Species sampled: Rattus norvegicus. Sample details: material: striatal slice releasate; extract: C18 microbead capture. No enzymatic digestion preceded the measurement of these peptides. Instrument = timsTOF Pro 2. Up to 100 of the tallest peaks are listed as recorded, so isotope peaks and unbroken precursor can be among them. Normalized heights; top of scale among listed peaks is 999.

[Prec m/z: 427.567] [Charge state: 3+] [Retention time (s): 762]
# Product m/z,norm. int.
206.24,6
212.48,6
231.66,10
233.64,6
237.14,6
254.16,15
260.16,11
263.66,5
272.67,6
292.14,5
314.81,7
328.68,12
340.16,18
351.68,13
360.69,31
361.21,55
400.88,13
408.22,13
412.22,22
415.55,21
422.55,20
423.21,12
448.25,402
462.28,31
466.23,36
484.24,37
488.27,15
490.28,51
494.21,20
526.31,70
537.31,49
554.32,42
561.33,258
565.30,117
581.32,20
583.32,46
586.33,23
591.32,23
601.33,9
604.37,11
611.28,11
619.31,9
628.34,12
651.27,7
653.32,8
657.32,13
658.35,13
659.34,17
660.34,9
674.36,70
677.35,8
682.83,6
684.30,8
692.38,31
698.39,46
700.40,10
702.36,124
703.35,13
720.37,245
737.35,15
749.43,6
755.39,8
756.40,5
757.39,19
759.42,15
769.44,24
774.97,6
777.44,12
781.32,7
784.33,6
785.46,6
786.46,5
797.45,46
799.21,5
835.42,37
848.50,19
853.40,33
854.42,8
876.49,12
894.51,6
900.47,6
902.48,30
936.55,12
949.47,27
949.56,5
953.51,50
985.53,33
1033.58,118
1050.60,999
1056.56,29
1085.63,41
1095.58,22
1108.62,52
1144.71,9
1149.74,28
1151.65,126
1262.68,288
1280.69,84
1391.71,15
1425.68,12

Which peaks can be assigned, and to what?
y3: 361.21
y4: 448.25
y5: 561.33
y6: 698.39
y7: 797.45
y9: 1050.60
y10: 1151.65
b4: 484.24
b5: 583.32
b6: 720.37
b6++: 360.69
y8-NH3: 936.55
y9-NH3: 1033.58
b4-H2O: 466.23
b5-H2O: 565.30
b6-H2O: 702.36
b6-NH3: 703.35
b6-H2O++: 351.68
b7-H2O++: 408.22
b8-H2O: 902.48
a6: 692.38
parent: 1280.69
int. PR: 254.16
int. PRVH: 490.28

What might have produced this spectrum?
ETPRVHISSVR 99%

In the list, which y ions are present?
y3, y4, y5, y6, y7, y9 and y10.

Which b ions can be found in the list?
b4, b5 and b6.

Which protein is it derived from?
Neurofilament light polypeptide (Nefl, P19527), residues 20 to 30.

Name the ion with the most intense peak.
The peak at m/z 1050.60 is y9: the last 9 residues (PRVHISSVR), charge 1+.